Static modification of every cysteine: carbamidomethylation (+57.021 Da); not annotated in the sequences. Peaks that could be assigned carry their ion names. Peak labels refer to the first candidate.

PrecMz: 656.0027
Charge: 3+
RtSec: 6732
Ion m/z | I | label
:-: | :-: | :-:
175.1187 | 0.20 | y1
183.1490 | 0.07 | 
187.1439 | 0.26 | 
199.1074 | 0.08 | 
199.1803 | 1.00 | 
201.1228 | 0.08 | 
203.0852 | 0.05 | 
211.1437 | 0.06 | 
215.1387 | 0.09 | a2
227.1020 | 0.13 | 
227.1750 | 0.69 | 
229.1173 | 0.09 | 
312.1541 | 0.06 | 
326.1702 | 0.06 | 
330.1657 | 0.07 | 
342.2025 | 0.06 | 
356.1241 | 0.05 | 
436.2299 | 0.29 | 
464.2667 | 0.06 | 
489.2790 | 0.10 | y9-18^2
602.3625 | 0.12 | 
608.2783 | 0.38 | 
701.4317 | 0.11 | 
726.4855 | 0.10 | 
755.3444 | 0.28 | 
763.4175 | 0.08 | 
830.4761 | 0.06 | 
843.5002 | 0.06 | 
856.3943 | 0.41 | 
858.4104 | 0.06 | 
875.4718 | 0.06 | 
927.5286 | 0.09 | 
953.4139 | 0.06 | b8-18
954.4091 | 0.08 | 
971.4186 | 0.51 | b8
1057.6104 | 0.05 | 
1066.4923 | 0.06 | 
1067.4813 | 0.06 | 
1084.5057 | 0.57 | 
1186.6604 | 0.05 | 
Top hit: ELLSSYDYPGDDIPIIR (0.60)

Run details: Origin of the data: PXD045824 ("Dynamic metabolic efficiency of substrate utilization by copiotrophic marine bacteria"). Organisms in this study: Alteromonas macleodii and Ruegeria pomeroyi DSS-3. The sample: strain: DSS-3; material: cells; medium: acetate. Enzyme used for proteolysis: trypsin. Acquisition was done on Orbitrap Fusion.